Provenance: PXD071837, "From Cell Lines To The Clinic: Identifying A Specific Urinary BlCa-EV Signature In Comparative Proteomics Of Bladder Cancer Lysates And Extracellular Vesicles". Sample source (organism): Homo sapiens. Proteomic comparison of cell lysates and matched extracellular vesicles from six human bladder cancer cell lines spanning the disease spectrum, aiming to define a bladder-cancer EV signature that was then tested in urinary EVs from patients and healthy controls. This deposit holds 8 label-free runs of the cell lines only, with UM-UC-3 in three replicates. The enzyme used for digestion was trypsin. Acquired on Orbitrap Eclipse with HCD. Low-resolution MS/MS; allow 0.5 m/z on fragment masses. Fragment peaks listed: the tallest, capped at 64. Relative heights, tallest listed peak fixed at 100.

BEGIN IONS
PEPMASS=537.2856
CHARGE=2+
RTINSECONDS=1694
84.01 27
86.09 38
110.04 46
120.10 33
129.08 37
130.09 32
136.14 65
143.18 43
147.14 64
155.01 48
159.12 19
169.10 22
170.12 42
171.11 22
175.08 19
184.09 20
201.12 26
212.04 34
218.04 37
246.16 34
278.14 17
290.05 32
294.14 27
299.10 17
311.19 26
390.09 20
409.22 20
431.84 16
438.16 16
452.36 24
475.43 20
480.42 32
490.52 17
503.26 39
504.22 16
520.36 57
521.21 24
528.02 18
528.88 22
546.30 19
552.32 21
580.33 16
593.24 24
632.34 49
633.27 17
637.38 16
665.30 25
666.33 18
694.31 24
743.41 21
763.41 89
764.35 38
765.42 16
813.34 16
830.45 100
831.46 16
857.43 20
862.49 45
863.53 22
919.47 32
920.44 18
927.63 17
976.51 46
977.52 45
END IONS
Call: PGGPENLYVK (99%)
Formula: C49H76N12O15
Theoretical neutral mass: 1072.5553 Da
Share of listed intensity explained: 32%
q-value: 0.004
Protein: Quinone oxidoreductase PIG3 (TP53I3, Q53FA7)
Location: 9-18
Species: Homo sapiens
Ions assigned: 86.09: immonium L/I; 129.08: y1-H2O; 136.14: immonium Y; 147.14: y1; 155.01: b2; 184.09: a3; 212.04: b3; 246.16: y2; 409.22: y3; 431.84: y7++; 438.16: b5; 552.32: b6; 665.30: b7; 765.42: y6; 862.49: y7; 863.53: y7 isotope; 919.47: y8; 920.44: y8 isotope; 976.51: y9